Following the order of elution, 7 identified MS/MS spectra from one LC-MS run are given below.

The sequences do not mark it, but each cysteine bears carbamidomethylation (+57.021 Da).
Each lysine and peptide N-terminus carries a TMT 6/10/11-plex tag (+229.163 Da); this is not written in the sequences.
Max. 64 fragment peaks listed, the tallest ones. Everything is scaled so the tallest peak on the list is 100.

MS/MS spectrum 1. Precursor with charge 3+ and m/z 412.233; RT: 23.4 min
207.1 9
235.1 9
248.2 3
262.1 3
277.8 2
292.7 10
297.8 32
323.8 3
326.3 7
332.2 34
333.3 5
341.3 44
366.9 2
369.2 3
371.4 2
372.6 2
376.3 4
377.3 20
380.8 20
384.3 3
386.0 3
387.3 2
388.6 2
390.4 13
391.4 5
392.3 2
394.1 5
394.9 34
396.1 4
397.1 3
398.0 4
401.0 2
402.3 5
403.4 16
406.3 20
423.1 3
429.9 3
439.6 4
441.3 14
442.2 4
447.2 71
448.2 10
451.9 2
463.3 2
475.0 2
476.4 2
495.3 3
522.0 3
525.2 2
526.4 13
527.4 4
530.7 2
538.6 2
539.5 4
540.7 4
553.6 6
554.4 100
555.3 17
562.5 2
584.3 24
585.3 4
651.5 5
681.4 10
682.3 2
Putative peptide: GPGLPHGGTGR
Conf.: very high
Monoisotopic mass: 1233.6781 Da; Species: Homo sapiens
Assigned peaks:
mz,ion
292.7,y6^2+
332.2,y7-H2O^2+
341.3,y7^2+
384.3,b2
394.9,b6^2+
406.3,parent-H2O^3+
441.3,b3
442.2,b3 iso1
447.2,y5
448.2,y5 iso1
526.4,a4
554.4,b4
555.3,b4 iso1
584.3,y6
585.3,y6 iso1
651.5,b5
681.4,y7
682.3,y7 iso1

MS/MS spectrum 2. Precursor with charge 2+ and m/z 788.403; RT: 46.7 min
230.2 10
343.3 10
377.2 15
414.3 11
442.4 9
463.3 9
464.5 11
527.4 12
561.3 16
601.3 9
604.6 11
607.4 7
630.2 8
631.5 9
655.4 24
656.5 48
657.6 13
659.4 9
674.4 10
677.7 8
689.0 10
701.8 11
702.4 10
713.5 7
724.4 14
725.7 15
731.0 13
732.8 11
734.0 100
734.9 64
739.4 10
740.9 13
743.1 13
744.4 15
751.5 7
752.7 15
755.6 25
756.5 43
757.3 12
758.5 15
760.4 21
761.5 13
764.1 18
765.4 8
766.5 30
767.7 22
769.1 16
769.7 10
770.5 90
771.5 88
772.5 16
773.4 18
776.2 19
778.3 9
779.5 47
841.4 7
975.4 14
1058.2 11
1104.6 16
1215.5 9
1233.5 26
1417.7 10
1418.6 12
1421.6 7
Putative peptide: IEETMNQASPAR
Conf.: high
Monoisotopic mass: 1574.7925 Da; Species: Homo sapiens
Assigned peaks:
mz,ion
343.3,b1 or y3
601.3,b3
674.4,a4
702.4,b4
743.1,y7
779.5,parent-H2O^2+
975.4,y9
1104.6,y10
1215.5,b9-H2O or y11-H2O
1233.5,y11 or b9

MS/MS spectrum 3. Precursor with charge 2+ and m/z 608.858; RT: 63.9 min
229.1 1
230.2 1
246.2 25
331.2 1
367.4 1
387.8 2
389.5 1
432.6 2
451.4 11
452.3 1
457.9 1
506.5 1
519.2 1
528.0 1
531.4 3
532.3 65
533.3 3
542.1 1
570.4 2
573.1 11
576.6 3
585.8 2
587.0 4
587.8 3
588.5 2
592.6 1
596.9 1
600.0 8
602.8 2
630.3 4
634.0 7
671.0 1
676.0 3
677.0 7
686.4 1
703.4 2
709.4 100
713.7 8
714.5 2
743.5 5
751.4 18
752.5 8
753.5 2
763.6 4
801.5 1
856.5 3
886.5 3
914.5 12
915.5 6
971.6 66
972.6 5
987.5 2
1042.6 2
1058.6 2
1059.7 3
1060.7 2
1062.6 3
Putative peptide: TAEVLLDAR
Conf.: very high
Monoisotopic mass: 1215.7026 Da; Species: Homo sapiens
Assigned peaks:
mz,ion
246.2,y2
531.4,b3
570.4,y5-NH3
600.0,parent-H2O^2+
630.3,b4
743.5,b5
856.5,b6
886.5,y8
971.6,b7
972.6,b7 iso1

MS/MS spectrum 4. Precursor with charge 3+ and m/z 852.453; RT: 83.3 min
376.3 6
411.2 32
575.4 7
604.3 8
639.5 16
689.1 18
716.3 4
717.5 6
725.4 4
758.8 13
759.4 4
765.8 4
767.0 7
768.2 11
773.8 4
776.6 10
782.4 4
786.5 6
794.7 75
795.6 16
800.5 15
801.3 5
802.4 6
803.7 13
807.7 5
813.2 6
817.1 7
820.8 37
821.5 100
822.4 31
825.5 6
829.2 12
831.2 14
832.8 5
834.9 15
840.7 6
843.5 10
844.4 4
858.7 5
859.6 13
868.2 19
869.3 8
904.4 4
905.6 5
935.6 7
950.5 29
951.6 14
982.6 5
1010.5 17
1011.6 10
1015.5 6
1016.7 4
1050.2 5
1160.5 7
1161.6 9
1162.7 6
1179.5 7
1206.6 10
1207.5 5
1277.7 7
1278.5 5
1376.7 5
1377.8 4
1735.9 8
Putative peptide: SEEPGAPLPVAVGTAEPGGSM[Oxidation]K
Conf.: high
Monoisotopic mass: 2554.3354 Da; Species: Homo sapiens
Assigned peaks:
mz,ion
376.3,y1
411.2,y6^2+
575.4,b3
639.5,b11^2+
689.1,b12^2+
717.5,b13^2+
758.8,b14-H2O^2+
768.2,b14^2+
782.4,b6-H2O
794.7,b15-H2O^2+
800.5,b6
801.3,b6 iso1
803.7,b15^2+
821.5,y6
822.4,y6 iso1
868.2,b16^2+
950.5,y7
951.6,y7 iso1
1010.5,b8
1011.6,b8 iso1
1161.6,y10-H2O
1162.7,y10-H2O iso1
1179.5,y10
1206.6,b10
1207.5,b10 iso1
1277.7,b11
1376.7,b12
1377.8,b12 iso1

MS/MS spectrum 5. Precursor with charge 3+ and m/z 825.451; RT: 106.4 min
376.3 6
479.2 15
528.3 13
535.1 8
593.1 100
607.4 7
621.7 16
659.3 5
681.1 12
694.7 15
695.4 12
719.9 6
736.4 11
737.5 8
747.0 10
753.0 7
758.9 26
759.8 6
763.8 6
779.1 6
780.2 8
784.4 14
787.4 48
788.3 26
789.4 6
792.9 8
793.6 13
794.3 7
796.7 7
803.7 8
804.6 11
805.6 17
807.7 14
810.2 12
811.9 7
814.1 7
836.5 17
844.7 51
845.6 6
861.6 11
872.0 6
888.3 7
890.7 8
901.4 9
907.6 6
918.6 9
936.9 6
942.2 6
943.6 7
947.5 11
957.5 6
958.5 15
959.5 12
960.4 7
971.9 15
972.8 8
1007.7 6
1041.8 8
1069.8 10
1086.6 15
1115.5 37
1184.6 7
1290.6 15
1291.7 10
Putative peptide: RPVGGFLLDGFQGNPTTLEAR
Conf.: very high
Monoisotopic mass: 2473.3280 Da; Species: Homo sapiens
Assigned peaks:
mz,ion
593.1,b9^2+
621.7,b10^2+
758.9,b12^2+
787.4,y7
788.3,y7 iso1
844.7,b14^2+
901.4,y8
918.6,y17^2+
943.6,b16^2+
958.5,y9
959.5,y9 iso1
1069.8,b8
1086.6,y10
1115.5,b19^2+
1184.6,b9
1290.6,y12
1291.7,y12 iso1

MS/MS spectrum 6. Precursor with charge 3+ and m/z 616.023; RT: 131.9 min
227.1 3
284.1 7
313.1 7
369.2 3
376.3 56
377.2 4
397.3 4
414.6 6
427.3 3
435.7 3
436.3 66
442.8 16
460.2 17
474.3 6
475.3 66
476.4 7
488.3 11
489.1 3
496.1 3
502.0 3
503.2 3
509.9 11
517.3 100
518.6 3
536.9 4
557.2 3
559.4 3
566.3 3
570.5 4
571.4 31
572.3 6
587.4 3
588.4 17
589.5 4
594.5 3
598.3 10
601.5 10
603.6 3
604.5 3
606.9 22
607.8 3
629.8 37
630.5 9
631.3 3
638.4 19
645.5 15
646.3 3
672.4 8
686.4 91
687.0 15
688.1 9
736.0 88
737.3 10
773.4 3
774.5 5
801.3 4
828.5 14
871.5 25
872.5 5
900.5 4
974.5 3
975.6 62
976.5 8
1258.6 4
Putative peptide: DLLPCFPEGLVK
Conf.: very high
Monoisotopic mass: 1845.0476 Da; Species: Homo sapiens
Assigned peaks:
mz,ion
376.3,y1
377.2,y1 iso1
427.3,y6-H2O^2+
436.3,y6^2+
475.3,y2
476.4,y2 iso1
488.3,b6^2+
509.9,y7^2+
536.9,b7^2+
570.5,y3-H2O
571.4,b3
572.3,b3 iso1
588.4,y3
589.5,y3 iso1
601.5,b8^2+
629.8,b9^2+
638.4,y9^2+
645.5,y4
646.3,y4 iso1
686.4,b10^2+
736.0,b11^2+
774.5,y5
828.5,b5
871.5,y6
872.5,y6 iso1
975.6,b6
976.5,b6 iso1
1258.6,b9

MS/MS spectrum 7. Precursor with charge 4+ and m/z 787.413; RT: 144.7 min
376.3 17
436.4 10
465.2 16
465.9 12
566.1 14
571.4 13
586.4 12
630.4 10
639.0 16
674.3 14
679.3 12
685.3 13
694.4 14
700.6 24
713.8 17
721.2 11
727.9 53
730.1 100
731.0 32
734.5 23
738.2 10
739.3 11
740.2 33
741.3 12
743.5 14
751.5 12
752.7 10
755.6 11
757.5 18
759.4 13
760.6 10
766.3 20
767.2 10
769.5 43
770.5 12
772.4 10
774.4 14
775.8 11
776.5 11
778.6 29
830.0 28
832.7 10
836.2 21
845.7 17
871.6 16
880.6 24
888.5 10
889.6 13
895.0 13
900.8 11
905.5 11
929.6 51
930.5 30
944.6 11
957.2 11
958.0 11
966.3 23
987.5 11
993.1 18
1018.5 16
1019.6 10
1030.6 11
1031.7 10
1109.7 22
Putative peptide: SGVISDTELQQALSNGTWTPFNPVTVR
Conf.: high
Monoisotopic mass: 3145.6247 Da; Species: Homo sapiens
Assigned peaks:
mz,ion
571.4,y5
586.4,b4
685.3,y6
730.1,b12^2+
830.0,b14^2+
832.7,y7
880.6,y16^2+
889.6,b7
929.6,y8
930.5,y8 iso1
944.6,y17^2+
966.3,b17^2+
1018.5,b8
1019.6,b8 iso1
1030.6,y9
1109.7,b19^2+

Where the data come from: The analysed material came from Homo sapiens. The sample: fraction: 17. Digested with trypsin. Fragmentation was carried out by CID, with Orbitrap Fusion Lumos as the instrument. Fragment masses are of low resolution, good to about 0.5 m/z.